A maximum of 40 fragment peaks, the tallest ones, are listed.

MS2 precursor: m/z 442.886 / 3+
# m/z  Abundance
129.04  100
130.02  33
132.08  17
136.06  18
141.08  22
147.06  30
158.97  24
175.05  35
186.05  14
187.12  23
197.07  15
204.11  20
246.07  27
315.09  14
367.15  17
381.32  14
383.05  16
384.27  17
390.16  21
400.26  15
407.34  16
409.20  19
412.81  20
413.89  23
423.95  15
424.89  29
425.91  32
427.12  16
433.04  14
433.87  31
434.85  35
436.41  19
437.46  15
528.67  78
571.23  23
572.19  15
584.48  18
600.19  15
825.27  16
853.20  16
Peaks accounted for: 175.05 -> y1, 158.97 -> b2, 571.23 -> y5, 141.08 -> b2-18, 384.27 -> y7^2, 407.34 -> b8^2
Peptide candidates:
  ASD[+57.0215]NDPVGPNKR - 30%
  ASDND[+57.0215]PVGPNKR - 20%
  other - 50%
Same sequence; the site is what is uncertain.
Neutral mass: 1325.636 Da

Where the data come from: The sample under study is from Exaiptasia diaphana. Conditions of this sample: material: host tissue fraction (symbionts removed). For digestion, trypsin was used. Instrument and fragmentation method: Orbitrap Fusion Lumos, HCD. MS2 resolution: low (0.5 m/z tolerance).